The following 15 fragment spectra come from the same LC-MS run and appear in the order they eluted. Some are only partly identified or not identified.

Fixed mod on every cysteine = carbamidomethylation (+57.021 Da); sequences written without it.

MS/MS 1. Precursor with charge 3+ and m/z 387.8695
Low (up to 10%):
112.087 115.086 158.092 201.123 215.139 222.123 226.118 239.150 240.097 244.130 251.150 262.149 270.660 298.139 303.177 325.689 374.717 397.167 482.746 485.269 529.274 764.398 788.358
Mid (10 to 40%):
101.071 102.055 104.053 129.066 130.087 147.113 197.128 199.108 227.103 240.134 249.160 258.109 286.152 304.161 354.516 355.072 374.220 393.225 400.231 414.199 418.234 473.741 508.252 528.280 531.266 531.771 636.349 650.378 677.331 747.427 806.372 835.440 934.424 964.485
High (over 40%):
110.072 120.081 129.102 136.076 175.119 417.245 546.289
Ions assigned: nothing assigned
Peptide matches: not identified

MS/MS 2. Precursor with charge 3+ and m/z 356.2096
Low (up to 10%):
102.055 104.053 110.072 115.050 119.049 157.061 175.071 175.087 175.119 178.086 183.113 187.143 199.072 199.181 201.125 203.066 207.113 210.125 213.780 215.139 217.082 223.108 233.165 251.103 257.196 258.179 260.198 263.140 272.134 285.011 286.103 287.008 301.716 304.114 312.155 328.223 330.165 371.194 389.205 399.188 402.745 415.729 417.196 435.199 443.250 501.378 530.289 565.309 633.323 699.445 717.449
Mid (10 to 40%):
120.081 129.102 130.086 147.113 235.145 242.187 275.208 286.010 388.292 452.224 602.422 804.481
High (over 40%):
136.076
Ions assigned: 147.113 = y1 +K | 275.208 = y2 +K | 388.292 = y3 +L | 501.378 = y4 +L | 602.422 = y5 +T | 301.716 = y5²⁺ | 717.449 = y6 +D | 804.481 = y7 +S | 402.745 = y7²⁺ | 263.140 = b2 +VY | 129.102 = y1-H2O | 130.086 = y1-NH3 | 257.196 = y2-H2O | 258.179 = y2-NH3 | 699.445 = y6-H2O | 235.145 = a2 | 175.071 = int. SD-CO | 187.143 = int. TL-CO | 199.072 = int. DT-H2O | 203.066 = int. SD | 215.139 = int. TL | 217.082 = int. DT | 223.108 = int. YS-CO | 242.187 = int. LK | 251.103 = int. YS | 286.103 = int. SDT-H2O | 304.114 = int. SDT | 312.155 = int. DTL-H2O | 328.223 = int. TLL | 330.165 = int. DTL | 417.196 = int. SDTL | 443.250 = int. DTLL | 136.076 = imm. Y
Peptide matches: {"VYSDTLLKK": 0.99}
Elemental formula: C49H83N11O15; Error: -0.0 ppm; Share of listed intensity explained: 70%; Order not shown by the fragments: V1-Y2

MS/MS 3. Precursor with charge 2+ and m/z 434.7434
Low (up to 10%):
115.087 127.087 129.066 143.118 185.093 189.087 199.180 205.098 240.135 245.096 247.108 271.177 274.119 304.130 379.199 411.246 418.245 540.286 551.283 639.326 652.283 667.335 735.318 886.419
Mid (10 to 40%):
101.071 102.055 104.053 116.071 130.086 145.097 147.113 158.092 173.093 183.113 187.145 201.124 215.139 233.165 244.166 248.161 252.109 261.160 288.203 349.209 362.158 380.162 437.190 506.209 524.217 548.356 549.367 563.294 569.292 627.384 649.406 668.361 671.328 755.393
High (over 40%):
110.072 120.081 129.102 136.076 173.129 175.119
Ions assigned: 147.113 = y1 +K | 248.161 = y2 +T | 349.209 = y3 +T | 569.292 = y5 +GY | 668.361 = y6 +V | 755.393 = y7 +S | 201.124 = b2 +LS | 129.102 = y1-H2O | 130.086 = y1-NH3 | 551.283 = y5-H2O | 183.113 = b2-H2O | 173.129 = a2 | 136.076 = imm. Y
Peptide matches: {"LSVGYTTK": 0.99}
Elemental formula: C39H65N9O13; Error: +2.4 ppm; Share of listed intensity explained: 34%; Order not shown by the fragments: G4-Y5

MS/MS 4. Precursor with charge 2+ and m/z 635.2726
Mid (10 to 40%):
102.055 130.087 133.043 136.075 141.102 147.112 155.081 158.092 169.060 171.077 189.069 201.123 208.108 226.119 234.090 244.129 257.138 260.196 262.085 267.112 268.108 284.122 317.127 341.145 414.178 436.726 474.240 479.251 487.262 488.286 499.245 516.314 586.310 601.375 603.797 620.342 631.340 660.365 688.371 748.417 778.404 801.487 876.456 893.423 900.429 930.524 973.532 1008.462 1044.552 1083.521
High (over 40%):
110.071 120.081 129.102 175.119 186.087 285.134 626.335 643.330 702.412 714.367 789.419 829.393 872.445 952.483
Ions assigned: 147.112 = y1 +K | 260.196 = y2 +L | 516.314 = y5 +GAQ | 631.340 = y6 +N(+0.98) | 778.404 = y7 +F | 1008.462 = y9 +DD | 262.085 = b2 +CT | 129.102 = y1-H2O | 130.087 = y1-NH3 | 133.043 = a1 | 234.090 = a2 | 120.081 = imm. F
Peptide matches: {"CTDDFN(+0.98)GAQLK": 0.95}
Elemental formula: C52H80N14O21S; Error: -2.9 ppm; Share of listed intensity explained: 21%; Order not shown by the fragments: C1-T2, G7-Q9

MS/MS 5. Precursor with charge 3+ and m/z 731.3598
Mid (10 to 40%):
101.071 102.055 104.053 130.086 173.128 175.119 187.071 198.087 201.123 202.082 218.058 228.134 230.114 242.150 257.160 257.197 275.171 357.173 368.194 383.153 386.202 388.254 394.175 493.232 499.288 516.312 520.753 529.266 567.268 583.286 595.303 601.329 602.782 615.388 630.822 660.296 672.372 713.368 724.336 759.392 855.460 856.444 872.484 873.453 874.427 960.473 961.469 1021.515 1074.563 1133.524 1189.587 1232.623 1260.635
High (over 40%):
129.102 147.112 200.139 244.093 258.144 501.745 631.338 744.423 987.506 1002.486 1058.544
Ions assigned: 147.112 = y1 +K | 275.171 = y2 +Q | 388.254 = y3 +L | 516.312 = y4 +Q | 631.338 = y5 +D | 744.423 = y6 +I | 872.484 = y7 +Q | 987.506 = y8 +D | 1058.544 = y9 +A | 1189.587 = y10 +M | 595.303 = y10²⁺ | 257.197 = b2 +KK | 129.102 = b2²⁺ | 601.329 = b5 +TQD | 672.372 = b6 +A | 759.392 = b7 +S | 1002.486 = b9 +NE | 501.745 = b9²⁺ | 1133.524 = b10 +M | 567.268 = b10²⁺ | 602.782 = b11²⁺ +A | 660.296 = b12²⁺ +D | 130.086 = y1-NH3 | 257.160 = y2-H2O | 258.144 = y2-NH3 | 499.288 = y4-NH3 | 855.460 = y7-NH3 | 493.232 = b9-NH3²⁺ | 187.071 = int. DA | 202.082 = int. SN | 230.114 = int. TQ | 242.150 = int. QI | 244.093 = int. QD | 357.173 = int. DQI | 101.071 = imm. Q | 102.055 = imm. E | 104.053 = imm. M
Peptide matches: {"KKTQDASNEMADQIDQLQK via the M+1 peak": 0.99}
Elemental formula: C89H151N27O35S; Share of listed intensity explained: 67%; Order not shown by the fragments: T3-D5, N8-E9

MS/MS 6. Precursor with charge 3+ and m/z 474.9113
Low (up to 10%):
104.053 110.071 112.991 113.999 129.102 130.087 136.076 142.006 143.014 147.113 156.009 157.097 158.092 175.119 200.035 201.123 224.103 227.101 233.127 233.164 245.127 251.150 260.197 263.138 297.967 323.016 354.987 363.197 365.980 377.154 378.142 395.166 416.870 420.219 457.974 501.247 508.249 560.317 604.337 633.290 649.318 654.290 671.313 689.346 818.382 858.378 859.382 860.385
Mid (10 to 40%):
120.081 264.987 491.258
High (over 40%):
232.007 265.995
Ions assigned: 175.119 = y1 +R | 363.197 = y3 +TS | 420.219 = y4 +G | 491.258 = y5 +A | 604.337 = y6 +I | 395.166 = b3 +QEH | 508.249 = b4 +I | 671.313 = b5 +Y | 818.382 = b6 +F | 158.092 = y1-NH3 | 245.127 = y2-NH3 | 377.154 = b3-H2O | 378.142 = b3-NH3 | 654.290 = b5-NH3 | 110.071 = imm. H | 120.081 = imm. F | 136.076 = imm. Y
Peptide matches: {"QEHIYFIAGTSR via the M+1 peak": 0.99}
Elemental formula: C64H96N18O19; Share of listed intensity explained: 20%; Order not shown by the fragments: Q1-H3, T10-S11

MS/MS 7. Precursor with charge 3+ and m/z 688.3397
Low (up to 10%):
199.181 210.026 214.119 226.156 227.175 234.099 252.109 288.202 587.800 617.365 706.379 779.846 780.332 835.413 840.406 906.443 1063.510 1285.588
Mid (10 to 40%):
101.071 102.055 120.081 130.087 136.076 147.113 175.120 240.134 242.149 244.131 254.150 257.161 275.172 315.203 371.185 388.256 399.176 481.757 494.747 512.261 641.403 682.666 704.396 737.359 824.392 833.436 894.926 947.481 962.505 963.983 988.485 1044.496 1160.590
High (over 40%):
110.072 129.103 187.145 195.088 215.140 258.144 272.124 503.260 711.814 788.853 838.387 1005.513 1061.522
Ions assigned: nothing assigned
Peptide matches: no peptide assigned

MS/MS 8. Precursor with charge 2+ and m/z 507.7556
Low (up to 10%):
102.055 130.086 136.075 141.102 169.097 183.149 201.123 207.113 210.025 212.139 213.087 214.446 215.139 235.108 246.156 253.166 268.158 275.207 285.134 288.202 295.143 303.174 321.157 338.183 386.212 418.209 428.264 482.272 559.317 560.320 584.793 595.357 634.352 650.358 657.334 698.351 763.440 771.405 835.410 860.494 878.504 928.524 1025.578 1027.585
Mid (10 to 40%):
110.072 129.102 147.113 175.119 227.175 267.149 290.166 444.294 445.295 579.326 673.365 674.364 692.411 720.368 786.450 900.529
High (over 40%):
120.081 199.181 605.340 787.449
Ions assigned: 175.119 = y1 +R | 338.183 = y2 +Y | 605.340 = y5 +PAV | 303.174 = y5²⁺ | 720.368 = y6 +D | 295.143 = b2 +FF | 321.157 = y2-NH3 | 267.149 = a2 | 120.081 = imm. F | 136.075 = imm. Y
Peptide matches: {"FFDPAVYR": 0.90}
Elemental formula: C50H67N11O12; Error: -0.4 ppm; Share of listed intensity explained: 33%; Order not shown by the fragments: P4-V6

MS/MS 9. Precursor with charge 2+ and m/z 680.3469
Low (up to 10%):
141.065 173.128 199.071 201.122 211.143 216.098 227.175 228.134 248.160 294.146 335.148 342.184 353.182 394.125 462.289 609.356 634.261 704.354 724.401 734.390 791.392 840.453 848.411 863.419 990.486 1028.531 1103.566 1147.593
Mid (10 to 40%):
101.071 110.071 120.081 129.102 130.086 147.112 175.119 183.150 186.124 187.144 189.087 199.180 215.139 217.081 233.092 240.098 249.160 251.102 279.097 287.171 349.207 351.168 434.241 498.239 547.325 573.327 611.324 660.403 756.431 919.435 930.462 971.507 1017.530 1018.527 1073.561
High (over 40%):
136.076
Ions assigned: 147.112 = y1 +K | 573.327 = y5 | 930.462 = y8 +PEM | 215.139 = b2 +TL | 129.102 = y1-H2O | 130.086 = y1-NH3 | 187.144 = a2
Peptide matches: {"TLVDPEMPLSEK via the M+1 peak": 0.85}
Elemental formula: C59H99N13O21S; Share of listed intensity explained: 20%; Order not shown by the fragments: T1-L2, V3-D4, P5-M7, P8-E11

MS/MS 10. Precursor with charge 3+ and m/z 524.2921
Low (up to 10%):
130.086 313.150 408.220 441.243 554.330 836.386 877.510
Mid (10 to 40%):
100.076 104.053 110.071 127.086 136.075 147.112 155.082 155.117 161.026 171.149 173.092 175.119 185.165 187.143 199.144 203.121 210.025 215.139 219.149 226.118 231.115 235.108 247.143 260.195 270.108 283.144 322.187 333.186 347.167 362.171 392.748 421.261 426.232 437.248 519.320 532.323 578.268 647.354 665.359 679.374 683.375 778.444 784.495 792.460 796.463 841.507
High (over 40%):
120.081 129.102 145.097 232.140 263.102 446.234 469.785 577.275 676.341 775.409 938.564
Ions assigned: 175.119 = y1 +R | 232.140 = y2 +G | 347.167 = y3 +D | 446.234 = y4 +V | 577.275 = y5 +M | 676.341 = y6 +V | 775.409 = y7 +V | 683.375 = b6 | 796.463 = b7 +I | 665.359 = b6-H2O | 333.186 = b6-H2O²⁺ | 778.444 = b7-H2O | 877.510 = b8-H2O | 215.139 = a2 | 313.150 = int. PQS | 426.232 = int. PQSI | 441.243 = int. KPQS | 104.053 = imm. M
Peptide matches: {"D(+14.02)LKPQSIVVMVDGR": 0.70, "DLK(+14.02)PQSIVVMVDGR": 0.15}
Positional isomers that this scan does not fully resolve.

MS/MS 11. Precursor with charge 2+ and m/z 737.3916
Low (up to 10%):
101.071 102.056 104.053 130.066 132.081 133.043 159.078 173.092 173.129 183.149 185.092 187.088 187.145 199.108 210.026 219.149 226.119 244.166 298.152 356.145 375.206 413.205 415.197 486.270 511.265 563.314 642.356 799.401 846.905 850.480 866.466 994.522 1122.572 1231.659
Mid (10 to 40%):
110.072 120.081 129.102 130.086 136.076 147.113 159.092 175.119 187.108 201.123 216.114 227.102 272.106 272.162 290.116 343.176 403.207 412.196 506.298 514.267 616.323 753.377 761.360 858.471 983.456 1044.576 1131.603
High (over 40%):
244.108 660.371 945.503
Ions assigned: 147.113 = y1 +K | 506.298 = y4 +PYV | 563.314 = y5 +G | 660.371 = y6 +P | 858.471 = y8 +PT | 945.503 = y9 +S | 1044.576 = y10 +V | 1131.603 = y11 +S | 244.108 = b2 +GW | 343.176 = b3 +V | 129.102 = y1-H2O | 130.086 = y1-NH3 | 412.196 = b4-H2O | 511.265 = b5-H2O | 216.114 = a2 | 185.092 = int. SP | 187.108 = int. VS | 199.108 = int. PT | 415.197 = int. PGPY | 514.267 = int. PGPYV | 136.076 = imm. Y | 159.092 = imm. W
Peptide matches: {"GWVSVSPTPGPYVK": 0.99}
Elemental formula: C70H104N16O19; Error: +1.5 ppm; Share of listed intensity explained: 57%; Order not shown by the fragments: G1-W2, P7-T8, P11-V13

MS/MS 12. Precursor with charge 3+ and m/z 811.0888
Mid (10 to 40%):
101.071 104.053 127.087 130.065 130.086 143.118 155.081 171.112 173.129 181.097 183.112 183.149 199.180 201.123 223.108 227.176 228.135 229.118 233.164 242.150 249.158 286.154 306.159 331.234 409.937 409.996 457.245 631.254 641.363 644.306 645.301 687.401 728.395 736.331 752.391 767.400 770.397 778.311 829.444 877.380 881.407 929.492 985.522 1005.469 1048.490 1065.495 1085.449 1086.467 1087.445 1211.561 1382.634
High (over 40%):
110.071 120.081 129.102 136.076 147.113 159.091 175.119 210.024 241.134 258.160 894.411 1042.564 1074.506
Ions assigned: 147.113 = y1 +K | 457.245 = y3 +YF | 728.395 = y6 +ATV | 829.444 = y7 +T | 985.522 = y9 +GV | 1042.564 = y10 +G | 229.118 = b2 +EV | 770.397 = b7 | 129.102 = y1-H2O | 130.086 = y1-NH3 | 752.391 = b7-H2O | 201.123 = a2 | 101.071 = imm. Q | 104.053 = imm. M | 120.081 = imm. F | 136.076 = imm. Y
Peptide matches: {"EVKGDQLVSTMTVGGVTATVYFK via the M+1 peak": 0.90}
Elemental formula: C108H176N26O35S; Share of listed intensity explained: 32%; Order not shown by the fragments: E1-V2, K3-L7, V8-V13, G15-V16, A18-V20, Y21-F22

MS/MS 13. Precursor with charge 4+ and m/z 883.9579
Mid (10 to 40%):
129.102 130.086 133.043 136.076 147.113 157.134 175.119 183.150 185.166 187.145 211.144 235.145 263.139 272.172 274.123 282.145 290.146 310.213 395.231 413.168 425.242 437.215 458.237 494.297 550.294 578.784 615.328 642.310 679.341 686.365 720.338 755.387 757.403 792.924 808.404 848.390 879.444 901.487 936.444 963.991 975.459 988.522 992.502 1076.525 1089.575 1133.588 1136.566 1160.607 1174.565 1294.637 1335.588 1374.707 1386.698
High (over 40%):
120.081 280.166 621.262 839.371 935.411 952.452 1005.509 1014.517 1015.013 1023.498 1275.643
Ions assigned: 175.119 = y1 +R | 290.146 = y2 +D | 437.215 = y3 +F | 550.294 = y4 +L | 679.341 = y5 +E | 839.371 = y6 +C | 952.452 = y7 +L | 1023.498 = y8 +A | 1136.566 = y9 +L | 1294.637 = y11 +SA | 615.328 = b6 | 686.365 = b7 +A | 757.403 = b8 +A | 1174.565 = b12 | 963.991 = b19²⁺ | 1014.517 = b20²⁺ +T | 578.784 = b12-H2O²⁺ | 1005.509 = b20-H2O²⁺ | 879.444 = precursor-NH3⁴⁺ | 183.150 = int. PL-CO | 211.144 = int. PL | 274.123 = int. LC | 413.168 = int. PAED | 120.081 = imm. F | 133.043 = imm. C(cam) | 1015.013 = b20²⁺ 13C
Peptide matches: {"KACAAIAAGCTVVLKPAEDTPLSALALCELFDR via the M+1 peak": 0.99}
Elemental formula: C153H255N41O48S3; Share of listed intensity explained: 50%; Order not shown by the fragments: K1-I6, G9-V12, V13-D19, P21-L22, S23-A24

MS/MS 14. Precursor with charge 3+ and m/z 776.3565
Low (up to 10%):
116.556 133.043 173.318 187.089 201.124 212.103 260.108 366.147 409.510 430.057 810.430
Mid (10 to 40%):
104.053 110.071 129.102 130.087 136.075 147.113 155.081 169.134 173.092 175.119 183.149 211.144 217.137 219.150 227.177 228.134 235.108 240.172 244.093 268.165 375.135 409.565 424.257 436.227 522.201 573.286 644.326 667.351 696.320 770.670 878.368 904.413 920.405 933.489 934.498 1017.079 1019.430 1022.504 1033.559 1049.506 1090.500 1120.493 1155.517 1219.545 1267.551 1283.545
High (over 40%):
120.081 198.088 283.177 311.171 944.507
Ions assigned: 175.119 = y1 +R | 436.227 = y3 +FN | 573.286 = y4 +H | 644.326 = y5 +A | 904.413 = y7 +EM | 1019.430 = y8 +D | 1120.493 = y9 +T | 1267.551 = y10 +F | 198.088 = b2 +(+43.01)-GP | 311.171 = b3 +L | 424.257 = b4 +L | 283.177 = a3 | 770.670 = precursor-NH3³⁺ | 183.149 = int. PL-CO | 211.144 = int. PL | 227.177 = int. LL | 244.093 = int. QD | 104.053 = imm. M | 110.071 = imm. H | 120.081 = imm. F
Peptide matches: {"(+43.01)-GPLLM(+15.99)QDFVFTDEMAHFNR": 0.85}
Elemental formula: C103H151N27O31S2; Error: -1.5 ppm; Share of listed intensity explained: 50%; Order not shown by the fragments: G1-P2, M5-V9, E13-M14, F17-N18

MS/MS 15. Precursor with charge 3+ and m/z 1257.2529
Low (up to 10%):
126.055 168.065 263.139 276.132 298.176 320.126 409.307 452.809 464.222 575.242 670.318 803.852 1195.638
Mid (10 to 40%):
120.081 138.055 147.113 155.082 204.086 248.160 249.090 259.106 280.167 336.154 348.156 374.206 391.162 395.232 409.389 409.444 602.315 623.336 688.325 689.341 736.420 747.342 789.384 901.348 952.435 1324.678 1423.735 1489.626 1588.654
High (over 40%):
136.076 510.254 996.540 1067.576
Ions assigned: 147.113 = y1 +K | 248.160 = y2 +T | 395.232 = y3 +F | 510.254 = y4 +D | 623.336 = y5 +L | 736.420 = y6 +L | 996.540 = y8 +PY | 1067.576 = y9 +A | 1195.638 = y10 +Q | 1324.678 = y11 +E | 1423.735 = y12 +V | 276.132 = b2 +FQ | 391.162 = b3 +D | 259.106 = b2-NH3 | 263.139 = int. YV | 374.206 = int. PYL | 602.315 = int. PYLLD | 120.081 = imm. F | 136.076 = imm. Y
Peptide matches: {"FQDPTITYSDDGYVYYLATMVEQAPYLLDFTK via the M+2 peak": 0.90}
Elemental formula: C176H251N35O55S; Share of listed intensity explained: 59%; Order not shown by the fragments: F1-Q2, P4-M20, P25-Y26

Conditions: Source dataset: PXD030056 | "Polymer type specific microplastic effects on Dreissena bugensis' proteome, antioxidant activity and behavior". Sampled organism(s): Dreissena rostriformis bugensis. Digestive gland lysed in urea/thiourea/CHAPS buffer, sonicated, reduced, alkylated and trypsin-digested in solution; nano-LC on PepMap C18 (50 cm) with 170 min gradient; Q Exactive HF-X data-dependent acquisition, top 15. Sample conditions: material: digestive gland. Cleaved with trypsin. Acquisition instrument: Q Exactive HF-X.